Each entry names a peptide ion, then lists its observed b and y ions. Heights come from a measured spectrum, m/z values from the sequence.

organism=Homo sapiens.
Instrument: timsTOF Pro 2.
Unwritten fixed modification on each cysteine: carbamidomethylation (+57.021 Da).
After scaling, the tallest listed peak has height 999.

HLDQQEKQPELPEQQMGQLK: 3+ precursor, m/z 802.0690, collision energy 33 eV
<peaks>
445.277; 395 "y4"
504.249; 287 "b8^2+"
529.769; 629 "y9^2+"
586.311; 351 "y10^2+"
617.297; 546 "b10^2+"
622.294; 262 "b5"
673.839; 478 "b11^2+"
699.358; 490 "y12^2+"
722.365; 502 "b12^2+"
751.337; 280 "b6"
827.435; 450 "y14^2+"
879.432; 404 "b7"
955.986; 413 "y16^2+"
961.477; 305 "y8"
1007.490; 373 "b8"
1058.530; 999 "y9"
1073.005; 327 "b18^2+"
1077.528; 308 "y18^2+"
1134.070; 296 "y19^2+"
1300.657; 256 "y11"
1346.670; 28 "b11"
</peaks>

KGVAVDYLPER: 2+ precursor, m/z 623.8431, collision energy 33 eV
<peaks>
285.192; 552 "b3"
356.229; 778 "b4"
514.298; 47 "y4"
570.325; 904 "b6"
677.362; 741 "y5"
792.389; 741 "y6"
891.457; 662 "y7"
962.494; 999 "y8"
1061.563; 500 "y9"
1118.584; 500 "y10"
</peaks>

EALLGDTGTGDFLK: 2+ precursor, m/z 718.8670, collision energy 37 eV
<peaks>
314.171; 999 "b3"
407.265; 461 "y3"
484.277; 573 "b5"
579.314; 797 "y5"
599.304; 761 "b6"
700.351; 629 "b7"
953.457; 510 "y9"
1010.479; 643 "y10"
1123.563; 797 "y11"
</peaks>

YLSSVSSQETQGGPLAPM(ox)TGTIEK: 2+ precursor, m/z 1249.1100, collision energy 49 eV
<peaks>
547.309; 597 "y5"
637.319; 694 "b6"
648.356; 888 "y6"
892.444; 937 "y8"
963.482; 472 "y9"
1210.559; 270 "b11"
1230.640; 833 "y12"
1605.776; 999 "b16"
1645.810; 146 "y16"
</peaks>

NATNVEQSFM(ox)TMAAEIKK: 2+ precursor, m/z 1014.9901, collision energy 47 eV
<peaks>
401.178; 999 "b4"
588.372; 724 "y5"
629.289; 258 "b6"
757.348; 640 "b7"
790.449; 657 "y7"
891.497; 342 "y8"
991.448; 421 "b9"
1272.633; 763 "y11"
1529.734; 477 "y13"
</peaks>

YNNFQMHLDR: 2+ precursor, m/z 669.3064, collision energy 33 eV
<peaks>
278.114; 758 "b2"
290.146; 999 "y2"
392.156; 641 "b3"
403.230; 937 "y3"
539.225; 475 "b4"
540.289; 758 "y4"
667.283; 847 "b5"
671.329; 772 "y5"
798.324; 937 "b6"
799.388; 751 "y6"
935.383; 482 "b7"
946.456; 386 "y7"
1060.499; 710 "y8"
1163.494; 455 "b9"
1174.542; 641 "y9"
</peaks>

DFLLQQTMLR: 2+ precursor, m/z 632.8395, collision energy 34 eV
<peaks>
263.103; 500 "b2"
288.203; 110 "y2"
376.187; 477 "b3"
419.243; 75 "y3"
489.271; 177 "b4"
520.291; 185 "y4"
648.350; 711 "y5"
745.388; 109 "b6"
776.408; 999 "y6"
846.436; 53 "b7"
889.492; 627 "y7"
977.476; 92 "b8"
1002.576; 236 "y8"
</peaks>

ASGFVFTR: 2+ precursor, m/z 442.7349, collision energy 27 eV
<peaks>
276.167; 410 "y2"
363.166; 342 "b4"
423.235; 999 "y3"
522.303; 593 "y4"
669.372; 414 "y5"
726.393; 418 "y6"
813.425; 362 "y7"
</peaks>

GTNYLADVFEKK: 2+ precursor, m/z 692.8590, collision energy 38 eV
<peaks>
273.119; 521 "b3"
275.208; 893 "y2"
404.250; 709 "y3"
436.183; 796 "b4"
549.267; 599 "b5"
551.319; 613 "y4"
620.304; 459 "b6"
650.387; 999 "y5"
735.331; 159 "b7"
765.414; 425 "y6"
836.451; 700 "y7"
949.535; 618 "y8"
981.468; 478 "b9"
1112.599; 512 "y9"
1226.642; 449 "y10"
</peaks>

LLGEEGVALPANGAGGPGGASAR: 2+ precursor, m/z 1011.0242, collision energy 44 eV
<peaks>
672.342; 354 "y8"
698.372; 585 "b7"
769.409; 999 "b8"
857.422; 414 "y11"
882.493; 505 "b9"
971.465; 708 "y12"
1050.583; 287 "b11"
1139.555; 151 "y14"
1252.639; 307 "y15"
1323.676; 593 "y16"
</peaks>